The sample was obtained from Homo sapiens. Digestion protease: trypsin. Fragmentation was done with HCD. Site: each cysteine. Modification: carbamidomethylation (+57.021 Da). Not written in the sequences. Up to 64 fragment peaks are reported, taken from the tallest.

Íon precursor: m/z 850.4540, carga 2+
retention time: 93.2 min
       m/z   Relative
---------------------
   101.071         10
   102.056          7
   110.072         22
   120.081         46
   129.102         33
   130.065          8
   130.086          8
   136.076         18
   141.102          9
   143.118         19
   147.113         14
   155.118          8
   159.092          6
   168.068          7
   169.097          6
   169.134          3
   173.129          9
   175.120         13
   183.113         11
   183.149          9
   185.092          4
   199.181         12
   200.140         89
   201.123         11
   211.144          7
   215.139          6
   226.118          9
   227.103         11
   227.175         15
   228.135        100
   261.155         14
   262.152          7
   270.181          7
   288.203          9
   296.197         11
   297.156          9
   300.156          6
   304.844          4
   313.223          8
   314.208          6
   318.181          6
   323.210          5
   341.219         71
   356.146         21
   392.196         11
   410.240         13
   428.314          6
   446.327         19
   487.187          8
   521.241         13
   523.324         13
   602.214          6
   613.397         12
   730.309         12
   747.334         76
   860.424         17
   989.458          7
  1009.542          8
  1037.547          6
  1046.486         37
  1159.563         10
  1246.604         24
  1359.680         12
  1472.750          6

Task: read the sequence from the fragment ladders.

Converting the precursor at m/z 850.4540 (2+) to neutral mass gives 1698.893 Da.

The y series goes from the C-terminus, and its starting value is water plus a proton (19.018):
y1 147.113: +128.095 = K
y2 261.155: +114.042 = N
y3 392.196: +131.041 = M
y4 521.241: +129.045 = E
y6 747.334: +226.093 = tentatively E + P, order unknown
y7 860.424: +113.090 = L/I
y8 989.458: +129.034 = E
y9 1046.486: +57.028 = G
y10 1159.563: +113.077 = L/I
y11 1246.604: +87.041 = S
y12 1359.680: +113.076 = L/I
y13 1472.750: +113.070 = L/I
Last y ion to whole peptide (MH+): 227.15 = tentatively A + R, or K + V, order unknown

In the b series, reading runs from the N-terminus and begins at a proton (1.007):
b2 228.135: +227.128 = tentatively A + R, or L/I + N, or Q + V, order unknown
b3 341.219: +113.084 = L/I

These singly charged ions give only part of the sequence: <227.128>LLSLGEL<226.093>EMNK. Any L could be I.

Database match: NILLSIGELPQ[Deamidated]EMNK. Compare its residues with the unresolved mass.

227.128 Da is NI, whose residues add up to 227.127.
226.093 Da is PQ[Deamidated], whose residues add up to 226.095.
Total: 1698.886 Da calculated, 1698.893 Da from the precursor.

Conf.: firm
Annotation:
y1: 147.11
y2: 261.16
y3: 392.20
y4: 521.24
y6: 747.33
y7: 860.42
y8: 989.46
y9: 1046.49
y10: 1159.56
y11: 1246.60
y12: 1359.68
y13: 1472.75
b2: 228.14
b3: 341.22
y1-H2O: 129.10
y1-NH3: 130.09
y6-NH3: 730.31
b3-H2O: 323.21
b5-H2O: 523.32
a2: 200.14
a3: 313.22
internal LS-CO: 173.13
internal LS-H2O: 183.11
internal LP-CO: 183.15
internal IL-CO: 199.18
internal LS: 201.12
internal LP: 211.14
internal PQ[Deamidated]: 227.10
internal IL: 227.18
internal LLS-H2O: 296.20
internal IGE: 300.16
internal LLS: 314.21
internal PQ[Deamidated]E: 356.15
internal PQ[Deamidated]EM: 487.19
imm. E: 102.06